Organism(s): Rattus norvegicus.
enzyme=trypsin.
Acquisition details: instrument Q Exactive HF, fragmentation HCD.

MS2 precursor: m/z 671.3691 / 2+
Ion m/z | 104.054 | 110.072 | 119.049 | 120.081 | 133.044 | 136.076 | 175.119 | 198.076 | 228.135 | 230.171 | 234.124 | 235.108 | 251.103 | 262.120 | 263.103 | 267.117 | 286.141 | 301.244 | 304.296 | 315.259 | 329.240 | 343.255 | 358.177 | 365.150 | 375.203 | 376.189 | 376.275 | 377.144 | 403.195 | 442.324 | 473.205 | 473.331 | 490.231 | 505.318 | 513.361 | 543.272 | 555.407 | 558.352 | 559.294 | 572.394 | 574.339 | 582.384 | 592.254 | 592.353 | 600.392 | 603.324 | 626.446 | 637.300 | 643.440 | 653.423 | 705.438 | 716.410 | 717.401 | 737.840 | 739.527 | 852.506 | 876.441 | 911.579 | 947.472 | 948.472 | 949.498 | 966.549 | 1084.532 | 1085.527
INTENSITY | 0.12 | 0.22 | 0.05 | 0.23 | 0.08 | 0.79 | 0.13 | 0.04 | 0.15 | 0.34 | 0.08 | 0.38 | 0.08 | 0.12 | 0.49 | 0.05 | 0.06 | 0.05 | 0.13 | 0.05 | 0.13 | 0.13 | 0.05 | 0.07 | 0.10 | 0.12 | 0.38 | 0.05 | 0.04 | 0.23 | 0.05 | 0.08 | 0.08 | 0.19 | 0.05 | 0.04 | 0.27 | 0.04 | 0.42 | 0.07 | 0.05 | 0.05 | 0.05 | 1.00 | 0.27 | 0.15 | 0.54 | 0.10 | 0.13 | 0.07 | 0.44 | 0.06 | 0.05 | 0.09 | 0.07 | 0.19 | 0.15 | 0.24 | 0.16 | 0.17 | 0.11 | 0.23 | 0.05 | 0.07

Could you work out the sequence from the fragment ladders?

Precursor m/z 671.3691, charge 2+, neutral mass 1340.724 Da.

Stepping through the y ions from the C-terminus, beginning from water plus a proton (19.018):
y1 376.275: +357.257 = K(+229.16)
y2 505.318: +129.043 = E
y3 592.353: +87.035 = S
y4 705.438: +113.085 = L/I
y5 852.506: +147.068 = F
y6 966.549: +114.043 = N
Last y -> MH+ (whole peptide): 375.18 = residues not identified by this step

b ladder from the N-terminus, baseline proton = 1.007:
b2 263.103: +262.096 = perhaps D + F, or M + M (order unknown)
b3 376.189: +113.086 = L/I
b4 490.231: +114.042 = N
b5 637.300: +147.069 = F

So far the sequence reads [262.096]LNFLSEK[+229.1629], with masses in place of the unread parts. Any L could be I.

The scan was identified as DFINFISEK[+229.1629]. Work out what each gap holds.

The gap of 262.096 is DF, calculated 262.095.
Calculated mass 1340.718 Da; observed 1340.724 Da.

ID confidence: confident
Annotation: y3 at 592.353, b2 at 263.103, y4 at 705.438, y1 at 376.275, a2 at 235.108, tag ion at 230.171, y6 at 966.549, imm(F) at 120.081, y5 at 852.506, y2 at 505.318, b3 at 376.189, b5 at 637.300, FIN internal at 375.203, b4 at 490.231, b3-H2O at 358.177, y3-H2O at 574.339, b4-NH3 at 473.205